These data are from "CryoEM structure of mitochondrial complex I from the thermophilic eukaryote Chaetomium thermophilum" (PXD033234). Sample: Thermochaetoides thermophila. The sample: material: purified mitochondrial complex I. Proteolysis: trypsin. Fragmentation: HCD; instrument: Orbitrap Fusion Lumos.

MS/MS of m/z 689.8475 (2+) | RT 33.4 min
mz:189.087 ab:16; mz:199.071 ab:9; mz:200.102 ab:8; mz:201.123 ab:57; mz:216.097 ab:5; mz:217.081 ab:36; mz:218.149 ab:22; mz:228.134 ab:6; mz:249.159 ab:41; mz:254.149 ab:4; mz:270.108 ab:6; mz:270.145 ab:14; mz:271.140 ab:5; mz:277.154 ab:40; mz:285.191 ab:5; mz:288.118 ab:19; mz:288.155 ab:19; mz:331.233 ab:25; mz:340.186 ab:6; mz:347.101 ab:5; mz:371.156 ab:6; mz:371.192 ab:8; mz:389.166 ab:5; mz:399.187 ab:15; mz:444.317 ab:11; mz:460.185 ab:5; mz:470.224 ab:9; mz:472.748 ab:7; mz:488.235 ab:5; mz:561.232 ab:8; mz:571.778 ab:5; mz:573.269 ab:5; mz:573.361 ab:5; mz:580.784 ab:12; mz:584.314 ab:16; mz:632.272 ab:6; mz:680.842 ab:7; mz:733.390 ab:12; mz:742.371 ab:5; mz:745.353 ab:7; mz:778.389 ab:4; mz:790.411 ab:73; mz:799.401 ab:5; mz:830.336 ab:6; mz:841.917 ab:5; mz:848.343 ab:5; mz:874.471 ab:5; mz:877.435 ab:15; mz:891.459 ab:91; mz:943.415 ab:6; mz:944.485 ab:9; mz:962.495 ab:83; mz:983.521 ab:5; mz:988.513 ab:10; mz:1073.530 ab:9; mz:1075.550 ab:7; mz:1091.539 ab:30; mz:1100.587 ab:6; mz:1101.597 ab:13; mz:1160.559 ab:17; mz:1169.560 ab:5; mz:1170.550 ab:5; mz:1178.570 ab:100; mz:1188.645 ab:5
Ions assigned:
int SE-CO 189.087
int SE-H2O 199.071
b2 201.123
int SE 217.081
y2 218.149
int SEA-H2O 270.108
b3-H2O 270.145
int SEA 288.118
b3 288.155
y3 331.233
int GC(+57.02)E 347.101
int SEAT 389.166
b4-H2O 399.187
y4 444.317
int GC(+57.02)EI 460.185
b5-H2O 470.224
y9-H2O(2+) 472.748
b5 488.235
y5 573.361
y11-H2O(2+) 580.784
precursor-H2O(2+) 680.842
y6 733.390
y7 790.411
y8 891.459
y9-H2O 944.485
y9 962.495
y10-H2O 1073.530
y10 1091.539
y11-H2O 1160.559
y11 1178.570
Interpretation: SLSEATGC(+57.02)EILAK (prob. 99%)
PTMs: carbamidomethylation on C8
Mass error: -0.4 ppm
Share of listed intensity explained: 71%
Protein match: Cysteine synthase 2 (CTHT_0060870, G0SF56)
Observed mass: 1377.680 Da
Order not fixed by the main ion series: S1-L2, A12-K13